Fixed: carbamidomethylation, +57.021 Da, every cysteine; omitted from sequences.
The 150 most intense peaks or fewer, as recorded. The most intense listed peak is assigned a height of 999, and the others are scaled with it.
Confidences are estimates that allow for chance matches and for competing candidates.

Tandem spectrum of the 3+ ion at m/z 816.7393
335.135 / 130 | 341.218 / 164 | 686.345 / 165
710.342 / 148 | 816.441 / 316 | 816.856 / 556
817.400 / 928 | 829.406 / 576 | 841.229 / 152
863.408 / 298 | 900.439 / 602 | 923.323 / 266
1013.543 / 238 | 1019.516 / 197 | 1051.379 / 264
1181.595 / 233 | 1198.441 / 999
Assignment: VKDTFQDFAQSPAIAGGAESSPPK
Reliability: low
Identified fragments: y3 at 341.218; y9 at 829.406; y10 at 900.439

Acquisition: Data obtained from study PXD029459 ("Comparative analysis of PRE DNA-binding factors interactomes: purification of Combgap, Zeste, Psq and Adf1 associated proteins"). The sample material stems from Drosophila melanogaster. Sample conditions: strain: S2 cells; material: nuclear extract; extract: immunoprecipitation eluate. Cleaved with trypsin. The experiment used Orbitrap Fusion Lumos as its mass spectrometer.